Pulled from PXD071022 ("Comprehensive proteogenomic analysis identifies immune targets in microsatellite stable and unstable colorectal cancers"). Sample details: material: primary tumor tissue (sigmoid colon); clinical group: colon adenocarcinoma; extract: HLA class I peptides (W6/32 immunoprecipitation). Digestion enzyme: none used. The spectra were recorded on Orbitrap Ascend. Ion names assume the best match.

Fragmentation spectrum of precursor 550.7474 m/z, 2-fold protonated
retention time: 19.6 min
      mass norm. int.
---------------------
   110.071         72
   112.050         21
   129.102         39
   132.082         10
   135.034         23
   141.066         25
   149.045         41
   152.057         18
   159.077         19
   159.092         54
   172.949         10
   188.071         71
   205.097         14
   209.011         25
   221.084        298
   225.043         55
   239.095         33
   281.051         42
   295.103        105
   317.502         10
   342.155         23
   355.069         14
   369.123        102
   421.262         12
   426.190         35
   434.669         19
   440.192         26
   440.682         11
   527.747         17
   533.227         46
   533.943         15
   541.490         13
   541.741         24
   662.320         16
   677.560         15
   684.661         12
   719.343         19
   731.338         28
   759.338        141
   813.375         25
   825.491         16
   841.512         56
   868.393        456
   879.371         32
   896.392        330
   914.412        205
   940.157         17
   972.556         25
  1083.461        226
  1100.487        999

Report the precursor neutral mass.
1099.480 Da, i.e. (m/z − 1.00728) × 2.

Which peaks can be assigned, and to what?
y_1	205.097
y_2	342.155
y_6	813.375
y_7	914.412
b_7	759.338
b_8	896.392
b_8-NH3	879.371
b_8-NH3++	440.192
a_2	159.077
a_7	731.338
precursor-H2O++	541.741
precursor	1100.487
immonium H	110.071
immonium W	159.092

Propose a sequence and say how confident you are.
GETSRNNHW (almost certain)